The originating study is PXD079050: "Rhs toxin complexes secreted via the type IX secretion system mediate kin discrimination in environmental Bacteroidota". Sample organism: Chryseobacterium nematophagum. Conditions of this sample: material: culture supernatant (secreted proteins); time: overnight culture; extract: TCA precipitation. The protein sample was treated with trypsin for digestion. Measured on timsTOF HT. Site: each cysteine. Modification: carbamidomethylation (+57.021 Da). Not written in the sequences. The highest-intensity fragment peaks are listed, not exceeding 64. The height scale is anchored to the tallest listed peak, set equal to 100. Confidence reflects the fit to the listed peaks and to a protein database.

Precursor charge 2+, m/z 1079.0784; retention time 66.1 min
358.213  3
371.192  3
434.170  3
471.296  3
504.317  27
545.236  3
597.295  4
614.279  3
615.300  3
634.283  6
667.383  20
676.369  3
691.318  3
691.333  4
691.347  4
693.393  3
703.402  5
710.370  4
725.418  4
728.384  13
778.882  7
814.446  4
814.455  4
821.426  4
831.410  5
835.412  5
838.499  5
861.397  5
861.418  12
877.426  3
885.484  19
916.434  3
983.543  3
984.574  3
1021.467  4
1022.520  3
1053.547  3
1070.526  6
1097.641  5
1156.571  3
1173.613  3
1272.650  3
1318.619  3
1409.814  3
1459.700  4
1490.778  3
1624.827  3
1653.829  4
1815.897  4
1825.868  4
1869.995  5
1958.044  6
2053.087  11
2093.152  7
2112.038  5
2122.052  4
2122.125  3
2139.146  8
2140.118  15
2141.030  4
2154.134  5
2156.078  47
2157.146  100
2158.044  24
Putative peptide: VTSQM[+15.9949]ANIAQLVAFYPFLK
How sure: almost certain, 99%
Chemical formula: C101H157N23O27S
Monoisotopic mass: 2156.1340 Da
Mass error: +3.8 ppm
Intensity explained: 45%
Cleavages seen: 10 of 18
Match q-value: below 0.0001
Assigned peaks: 504.32 (y4); 667.38 (y5); 814.45 (y6); 885.48 (y7); 984.57 (y8); 1097.64 (y9); 1409.81 (y12); 1870.00 (y16); 634.28 (b6); 861.42 (b8); 1173.61 (b11); 1272.65 (b12); 1490.78 (b14); 1653.83 (b15); 545.24 (b5-H2O); 1156.57 (b11-NH3); 2157.15 (precursor); 358.21 (internal-PFL); 434.17 (internal-SQM[+15.9949]A)